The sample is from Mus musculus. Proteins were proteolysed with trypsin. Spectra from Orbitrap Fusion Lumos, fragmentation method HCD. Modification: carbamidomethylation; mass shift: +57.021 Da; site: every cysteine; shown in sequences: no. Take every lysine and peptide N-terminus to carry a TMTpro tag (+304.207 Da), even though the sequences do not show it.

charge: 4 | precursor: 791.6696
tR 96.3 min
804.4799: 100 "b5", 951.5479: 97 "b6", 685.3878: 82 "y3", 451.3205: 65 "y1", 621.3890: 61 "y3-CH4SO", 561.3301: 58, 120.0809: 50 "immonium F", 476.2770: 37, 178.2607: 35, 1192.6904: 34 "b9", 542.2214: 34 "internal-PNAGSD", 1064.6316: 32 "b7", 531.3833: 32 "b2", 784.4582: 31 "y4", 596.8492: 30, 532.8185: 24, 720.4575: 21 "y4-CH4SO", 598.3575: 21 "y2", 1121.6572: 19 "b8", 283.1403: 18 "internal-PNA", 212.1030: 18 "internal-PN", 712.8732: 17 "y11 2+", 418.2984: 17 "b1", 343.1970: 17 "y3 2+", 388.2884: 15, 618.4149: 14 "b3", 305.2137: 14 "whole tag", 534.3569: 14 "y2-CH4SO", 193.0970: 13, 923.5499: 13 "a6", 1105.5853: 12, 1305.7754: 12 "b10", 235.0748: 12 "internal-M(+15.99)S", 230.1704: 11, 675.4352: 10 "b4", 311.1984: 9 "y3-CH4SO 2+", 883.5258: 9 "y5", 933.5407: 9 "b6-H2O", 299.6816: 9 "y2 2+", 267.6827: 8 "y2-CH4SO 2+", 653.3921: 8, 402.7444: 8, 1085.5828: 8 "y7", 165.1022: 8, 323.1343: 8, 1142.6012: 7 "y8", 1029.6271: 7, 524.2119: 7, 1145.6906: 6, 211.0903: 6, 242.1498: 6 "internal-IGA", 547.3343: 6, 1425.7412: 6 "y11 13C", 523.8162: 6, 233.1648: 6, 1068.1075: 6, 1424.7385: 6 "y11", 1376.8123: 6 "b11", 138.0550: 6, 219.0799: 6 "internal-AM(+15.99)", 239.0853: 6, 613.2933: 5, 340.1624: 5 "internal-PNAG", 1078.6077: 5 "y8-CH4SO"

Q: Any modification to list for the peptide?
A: Yes, the peptide is modified: oxidation on M12 and oxidation on M24.

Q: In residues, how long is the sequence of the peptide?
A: Residues: 25.

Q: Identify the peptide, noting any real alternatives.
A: {"LISGEFIGALAM(+15.99)SEPNAGSDVVSM(+15.99)K": "almost certain"}

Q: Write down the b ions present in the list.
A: b1, b2, b3, b4, b5, b6, b7, b8, b9, b10 and b11.